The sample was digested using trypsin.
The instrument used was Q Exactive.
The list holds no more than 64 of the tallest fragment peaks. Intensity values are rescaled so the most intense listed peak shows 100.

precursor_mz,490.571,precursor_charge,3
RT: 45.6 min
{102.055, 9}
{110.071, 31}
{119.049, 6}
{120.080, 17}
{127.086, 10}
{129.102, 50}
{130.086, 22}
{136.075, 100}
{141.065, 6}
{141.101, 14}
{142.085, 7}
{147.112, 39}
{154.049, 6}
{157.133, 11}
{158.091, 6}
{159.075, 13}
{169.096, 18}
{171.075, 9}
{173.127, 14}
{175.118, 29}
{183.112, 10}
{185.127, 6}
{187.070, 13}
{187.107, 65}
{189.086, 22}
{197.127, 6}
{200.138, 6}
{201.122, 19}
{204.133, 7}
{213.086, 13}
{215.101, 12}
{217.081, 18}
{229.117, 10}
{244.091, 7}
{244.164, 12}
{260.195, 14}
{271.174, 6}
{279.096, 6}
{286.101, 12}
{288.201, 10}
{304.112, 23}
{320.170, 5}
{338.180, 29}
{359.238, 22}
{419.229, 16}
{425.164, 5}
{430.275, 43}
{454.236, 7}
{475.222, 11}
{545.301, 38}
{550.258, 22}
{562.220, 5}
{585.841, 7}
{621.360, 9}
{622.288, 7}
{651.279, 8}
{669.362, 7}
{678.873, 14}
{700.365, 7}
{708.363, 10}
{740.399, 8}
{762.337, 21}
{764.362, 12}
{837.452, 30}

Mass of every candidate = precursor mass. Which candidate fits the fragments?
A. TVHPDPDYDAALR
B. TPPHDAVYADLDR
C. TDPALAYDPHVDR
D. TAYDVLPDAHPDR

A

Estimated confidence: secure, 99%
Assignments:
175.12 → y1
288.20 → y2
359.24 → y3
430.28 → y4
545.30 → y5
708.36 → y6
201.12 → b2
338.18 → b3
550.26 → b5
762.34 → b7
158.09 → y1-NH3
271.17 → y2-NH3
183.11 → b2-H2O
320.17 → b3-H2O
173.13 → a2
425.16 → int(PDPD)
110.07 → immonium H
136.08 → immonium Y